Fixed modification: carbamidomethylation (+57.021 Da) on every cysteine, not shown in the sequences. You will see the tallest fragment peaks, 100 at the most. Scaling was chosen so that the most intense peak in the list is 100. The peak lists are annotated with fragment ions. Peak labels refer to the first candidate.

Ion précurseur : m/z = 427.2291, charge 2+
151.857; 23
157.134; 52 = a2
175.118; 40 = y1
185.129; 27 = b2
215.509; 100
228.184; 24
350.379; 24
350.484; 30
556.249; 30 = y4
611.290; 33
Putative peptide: IALDEHR [high, 95%]
Error: -2.0 ppm
Matched intensity: 39%
Protein: Putative monooxygenase Rv0793 (Rv0793, O86332)
Protein's organism: Mycobacterium tuberculosis
Order taken from the database: I1-A2, D4-H6

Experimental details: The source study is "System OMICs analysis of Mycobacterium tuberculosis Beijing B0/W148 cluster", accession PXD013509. Sample origin: Mycobacterium tuberculosis. Recorded for this sample: material: cells; medium: Middlebrook 7H9 with OADC; extract: whole-cell lysate, in-gel trypsin digest. Protease for the digest: trypsin. Run on Q Exactive.